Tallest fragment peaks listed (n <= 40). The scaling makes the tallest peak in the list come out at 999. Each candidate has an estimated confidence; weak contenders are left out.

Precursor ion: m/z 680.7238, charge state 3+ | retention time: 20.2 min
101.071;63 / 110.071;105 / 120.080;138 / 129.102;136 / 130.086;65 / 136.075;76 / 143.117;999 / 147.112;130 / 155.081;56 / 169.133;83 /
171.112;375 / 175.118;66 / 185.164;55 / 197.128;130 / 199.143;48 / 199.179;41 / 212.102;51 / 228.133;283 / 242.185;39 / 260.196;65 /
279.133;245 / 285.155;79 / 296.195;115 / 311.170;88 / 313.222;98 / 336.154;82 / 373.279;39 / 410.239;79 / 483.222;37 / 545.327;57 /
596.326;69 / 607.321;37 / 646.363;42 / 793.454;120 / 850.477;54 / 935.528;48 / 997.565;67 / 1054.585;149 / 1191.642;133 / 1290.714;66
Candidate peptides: {"AVGINPVVVHGGGPQIGDLLK": "99%"}
PTMs: none
Molecular formula: C92H154N26O26
Error: -1.6 ppm
Explained intensity: 81%
Bonds covered: 12 of 20
Precursor neutral mass: 2039.150 Da
Ion assignments: 147.11 [y1] | 260.20 [y2] | 373.28 [y3] | 545.33 [y5] | 997.57 [y10] | 1054.59 [y11] | 1191.64 [y12] | 596.33 [y12++] | 1290.71 [y13] | 793.45 [y16++] | 850.48 [y17++] | 935.53 [y19++] | 171.11 [b2] | 228.13 [b3] | 129.10 [y1-H2O] | 130.09 [y1-NH3] | 242.19 [y2-H2O] | 143.12 [a2] | 155.08 [int. GP] | 169.13 [int. PV-CO] | 197.13 [int. PV] | 199.14 [int. VV] | 212.10 [int. NP] | 285.16 [int. GIN] | 296.20 [int. PVV] | 311.17 [int. NPV] | 410.24 [int. NPVV] | 101.07 [imm(Q)] | 110.07 [imm(H)]

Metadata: Digest: trypsin. Fragmentation was carried out by HCD, with Q Exactive HF as the instrument.